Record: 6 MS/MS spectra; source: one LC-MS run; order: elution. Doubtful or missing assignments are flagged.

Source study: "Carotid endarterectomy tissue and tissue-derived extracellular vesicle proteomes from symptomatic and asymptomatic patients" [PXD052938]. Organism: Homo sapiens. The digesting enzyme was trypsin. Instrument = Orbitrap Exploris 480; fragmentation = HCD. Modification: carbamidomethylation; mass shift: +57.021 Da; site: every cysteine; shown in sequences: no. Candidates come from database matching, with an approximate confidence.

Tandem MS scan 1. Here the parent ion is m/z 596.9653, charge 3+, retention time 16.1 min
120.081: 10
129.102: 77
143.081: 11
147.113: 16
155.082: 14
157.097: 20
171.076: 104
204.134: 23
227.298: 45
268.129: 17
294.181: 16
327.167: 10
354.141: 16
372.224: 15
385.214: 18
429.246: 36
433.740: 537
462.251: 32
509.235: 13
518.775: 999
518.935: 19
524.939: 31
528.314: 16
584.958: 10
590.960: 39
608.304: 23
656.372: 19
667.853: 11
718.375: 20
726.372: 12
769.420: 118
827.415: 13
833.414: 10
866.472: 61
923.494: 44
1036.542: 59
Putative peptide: SEHTLGTVHTHSAHFK
Assignment confidence: high, 90%
Matched intensity: 10%
Cleavages seen: 7 of 15
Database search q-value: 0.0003
Ions assigned: [(129.102, "y1-H2O+"), (590.960, "precursor-H2O+++"), (524.939, "y14+++"), (718.375, "y13++"), (294.181, "y2+"), (354.141, "b3+"), (147.113, "y1+"), (827.415, "y7+"), (726.372, "y6+"), (667.853, "y12++"), (120.081, "immonium F")]

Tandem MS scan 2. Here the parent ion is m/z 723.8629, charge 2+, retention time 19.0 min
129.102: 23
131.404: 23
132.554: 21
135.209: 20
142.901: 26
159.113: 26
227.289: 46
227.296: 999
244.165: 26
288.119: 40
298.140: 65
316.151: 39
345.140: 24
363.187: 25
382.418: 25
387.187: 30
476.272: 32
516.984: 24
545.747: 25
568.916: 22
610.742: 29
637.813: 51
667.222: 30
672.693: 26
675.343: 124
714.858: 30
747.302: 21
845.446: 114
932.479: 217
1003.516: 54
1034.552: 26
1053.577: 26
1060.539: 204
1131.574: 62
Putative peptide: VSEAGASGITEAQAR
Assignment confidence: high, 90%
Matched intensity: 40%
Cleavages seen: 6 of 14
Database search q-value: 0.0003
Ions assigned: [(932.479, "y9+"), (1060.539, "y11+"), (675.343, "y6+"), (845.446, "y8+"), (298.140, "b3-H2O+"), (1131.574, "y12+"), (1003.516, "y10+"), (288.119, "internal SEA"), (316.151, "b3+"), (387.187, "b4+"), (714.858, "precursor-H2O++"), (159.113, "a2+"), (345.140, "internal SEAG")]

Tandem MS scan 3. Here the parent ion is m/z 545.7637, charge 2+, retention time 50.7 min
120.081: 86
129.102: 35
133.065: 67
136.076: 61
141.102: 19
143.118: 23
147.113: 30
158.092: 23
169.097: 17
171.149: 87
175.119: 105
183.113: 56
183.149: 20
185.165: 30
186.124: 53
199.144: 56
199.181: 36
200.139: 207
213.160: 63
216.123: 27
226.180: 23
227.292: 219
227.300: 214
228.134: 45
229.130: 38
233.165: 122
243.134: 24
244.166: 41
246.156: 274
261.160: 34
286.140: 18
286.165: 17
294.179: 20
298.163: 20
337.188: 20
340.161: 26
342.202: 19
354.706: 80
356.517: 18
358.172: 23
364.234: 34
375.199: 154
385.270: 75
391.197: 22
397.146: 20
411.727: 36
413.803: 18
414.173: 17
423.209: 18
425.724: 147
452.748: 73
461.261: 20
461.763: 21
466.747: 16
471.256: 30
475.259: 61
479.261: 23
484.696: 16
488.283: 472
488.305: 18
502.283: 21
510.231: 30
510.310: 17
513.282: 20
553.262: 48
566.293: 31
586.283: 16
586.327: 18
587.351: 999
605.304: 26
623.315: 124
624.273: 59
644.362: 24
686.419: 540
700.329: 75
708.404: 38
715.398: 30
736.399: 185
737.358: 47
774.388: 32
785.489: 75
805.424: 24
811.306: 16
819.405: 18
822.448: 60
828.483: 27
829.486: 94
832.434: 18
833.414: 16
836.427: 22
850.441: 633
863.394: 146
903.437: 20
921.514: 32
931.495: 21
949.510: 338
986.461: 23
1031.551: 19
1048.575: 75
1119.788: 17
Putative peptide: NLYFTDW[+3.9949]K
Assignment confidence: low, 40%
Ions assigned: [(200.139, "a2+"), (863.394, "y6+"), (120.081, "immonium F"), (700.329, "y5+"), (136.076, "immonium Y"), (553.262, "y4+"), (228.134, "b2+"), (129.102, "y1-H2O+"), (147.113, "y1+"), (391.197, "b3+"), (337.188, "y2+")]

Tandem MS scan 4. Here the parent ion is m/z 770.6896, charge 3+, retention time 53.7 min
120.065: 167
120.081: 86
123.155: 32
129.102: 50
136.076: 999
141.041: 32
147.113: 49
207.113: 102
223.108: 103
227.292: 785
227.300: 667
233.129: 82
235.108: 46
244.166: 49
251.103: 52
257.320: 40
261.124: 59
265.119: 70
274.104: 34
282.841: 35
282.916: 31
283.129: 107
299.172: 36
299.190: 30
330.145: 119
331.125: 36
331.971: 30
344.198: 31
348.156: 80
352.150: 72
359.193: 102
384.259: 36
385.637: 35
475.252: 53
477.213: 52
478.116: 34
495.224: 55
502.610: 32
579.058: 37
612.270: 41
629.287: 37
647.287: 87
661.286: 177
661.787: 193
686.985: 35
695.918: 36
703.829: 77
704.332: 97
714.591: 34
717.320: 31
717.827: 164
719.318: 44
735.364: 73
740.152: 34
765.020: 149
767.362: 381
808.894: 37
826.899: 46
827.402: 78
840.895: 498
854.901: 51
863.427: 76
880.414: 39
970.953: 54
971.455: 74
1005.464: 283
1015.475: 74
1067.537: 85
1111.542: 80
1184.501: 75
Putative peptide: AYISM[+15.9949]HSYSQHIVFPYSYT
Assignment confidence: high, 95%
Matched intensity: 55%
Cleavages seen: 10 of 18
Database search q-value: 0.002
Ions assigned: [(136.076, "immonium Y"), (840.895, "b14++"), (767.362, "b13++"), (1005.464, "b17-H2O++"), (661.787, "b11++ M+1"), (661.286, "b11++"), (120.065, "y1+"), (717.827, "b12++"), (765.020, "precursor-NH3+++"), (283.129, "y2+"), (223.108, "internal SY-CO"), (207.113, "a2+"), (120.081, "immonium F"), (233.129, "internal PY-CO"), (348.156, "internal ISM[+15.9949]"), (1184.501, "b10+"), (971.455, "b16++ M+1"), (352.150, "y3-H2O+"), (265.119, "y2-H2O+"), (261.124, "internal PY"), (495.224, "internal FPYS"), (970.953, "b16++"), (251.103, "internal SY"), (235.108, "b2+"), (719.318, "b6+"), (612.270, "y5-H2O+"), (880.414, "b15-H2O++"), (344.198, "internal VFP")]

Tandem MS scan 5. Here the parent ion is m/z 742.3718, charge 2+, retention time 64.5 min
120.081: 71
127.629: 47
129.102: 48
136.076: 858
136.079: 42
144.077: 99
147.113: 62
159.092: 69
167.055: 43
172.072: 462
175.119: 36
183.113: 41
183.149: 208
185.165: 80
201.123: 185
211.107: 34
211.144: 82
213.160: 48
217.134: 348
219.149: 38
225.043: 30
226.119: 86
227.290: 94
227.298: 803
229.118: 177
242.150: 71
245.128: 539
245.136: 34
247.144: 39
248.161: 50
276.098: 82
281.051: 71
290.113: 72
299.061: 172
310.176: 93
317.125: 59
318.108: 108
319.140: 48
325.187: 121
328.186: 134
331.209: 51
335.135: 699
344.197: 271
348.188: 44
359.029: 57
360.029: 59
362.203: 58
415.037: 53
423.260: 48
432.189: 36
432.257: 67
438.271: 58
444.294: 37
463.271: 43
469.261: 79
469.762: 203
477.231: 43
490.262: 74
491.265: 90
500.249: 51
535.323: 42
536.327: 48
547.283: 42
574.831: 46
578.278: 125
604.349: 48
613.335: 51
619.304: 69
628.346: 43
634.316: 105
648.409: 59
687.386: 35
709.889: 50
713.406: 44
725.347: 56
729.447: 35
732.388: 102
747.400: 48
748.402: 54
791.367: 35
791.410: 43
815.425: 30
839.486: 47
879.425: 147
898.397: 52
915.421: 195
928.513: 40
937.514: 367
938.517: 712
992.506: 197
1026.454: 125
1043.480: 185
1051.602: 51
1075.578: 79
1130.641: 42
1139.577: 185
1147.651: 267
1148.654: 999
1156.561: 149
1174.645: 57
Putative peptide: EVVLQW[+3.9949]FTENSK
Assignment confidence: low, 40%
Ions assigned: [(915.421, "y7+"), (201.123, "a2+"), (1043.480, "y8+"), (229.118, "b2+"), (1156.561, "y9+"), (328.186, "b3+"), (1026.454, "y8-NH3+"), (578.278, "y5+"), (310.176, "b3-H2O+"), (120.081, "immonium F"), (159.092, "immonium W"), (147.113, "y1+"), (725.347, "y6+"), (898.397, "y7-NH3+"), (129.102, "y1-H2O+"), (423.260, "b4-H2O+"), (348.188, "y3+"), (477.231, "y4+"), (211.107, "b2-H2O+")]

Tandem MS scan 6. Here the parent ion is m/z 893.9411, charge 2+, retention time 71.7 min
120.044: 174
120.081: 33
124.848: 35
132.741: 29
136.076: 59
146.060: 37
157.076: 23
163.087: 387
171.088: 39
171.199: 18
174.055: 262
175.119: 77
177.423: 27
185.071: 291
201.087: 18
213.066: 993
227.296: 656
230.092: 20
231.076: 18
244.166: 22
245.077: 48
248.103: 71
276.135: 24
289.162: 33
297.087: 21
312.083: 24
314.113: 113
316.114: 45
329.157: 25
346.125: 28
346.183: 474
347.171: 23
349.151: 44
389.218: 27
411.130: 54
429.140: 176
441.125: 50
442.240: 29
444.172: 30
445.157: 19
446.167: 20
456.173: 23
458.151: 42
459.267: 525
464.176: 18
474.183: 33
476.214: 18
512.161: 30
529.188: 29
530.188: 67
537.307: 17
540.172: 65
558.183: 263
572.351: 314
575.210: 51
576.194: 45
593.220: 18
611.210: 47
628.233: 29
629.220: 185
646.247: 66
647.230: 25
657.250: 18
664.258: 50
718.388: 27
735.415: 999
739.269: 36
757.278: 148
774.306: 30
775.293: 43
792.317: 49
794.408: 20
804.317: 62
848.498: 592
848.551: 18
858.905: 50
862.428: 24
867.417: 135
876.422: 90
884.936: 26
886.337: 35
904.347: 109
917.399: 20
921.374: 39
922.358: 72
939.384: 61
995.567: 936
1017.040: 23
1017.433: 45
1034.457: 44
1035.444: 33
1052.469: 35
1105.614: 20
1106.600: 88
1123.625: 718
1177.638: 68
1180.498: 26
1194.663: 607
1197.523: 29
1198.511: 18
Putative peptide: W[+3.9949]GTDEAQFIYILGNR
Assignment confidence: high, 90%
Matched intensity: 59%
Cleavages seen: 13 of 14
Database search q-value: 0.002
Ions assigned: [(735.415, "y6+"), (995.567, "y8+"), (1123.625, "y9+"), (1194.663, "y10+"), (848.498, "y7+"), (459.267, "y4+"), (346.183, "y3+"), (163.087, "a1+"), (572.351, "y5+"), (1106.600, "y9-NH3+"), (175.119, "y1+"), (922.358, "b8-NH3+"), (248.103, "b2+"), (1177.638, "y10-NH3+"), (646.247, "b6-H2O+"), (939.384, "b8+"), (136.076, "immonium Y"), (575.210, "b5-H2O+"), (664.258, "b6+"), (792.317, "b7+"), (245.077, "internal DE"), (316.114, "internal DEA"), (349.151, "b3+"), (1034.457, "b9-H2O+"), (775.293, "b7-NH3+"), (921.374, "b8-H2O+"), (1052.469, "b9+"), (120.081, "immonium F"), (289.162, "y2+"), (1035.444, "b9-NH3+"), (774.306, "b7-H2O+"), (444.172, "internal DEAQ"), (1197.523, "b10-H2O+"), (442.240, "y4-NH3+"), (346.125, "internal TDE"), (389.218, "internal QFI"), (718.388, "y6-NH3+"), (884.936, "precursor-H2O++"), (329.157, "y3-NH3+"), (276.135, "internal QF"), (347.171, "internal AQF"), (230.092, "b2-H2O+"), (446.167, "b4-H2O+"), (201.087, "internal EA"), (1198.511, "b10-NH3+"), (476.214, "internal EAQF"), (464.176, "b4+"), (593.220, "b5+"), (537.307, "internal FIYI")]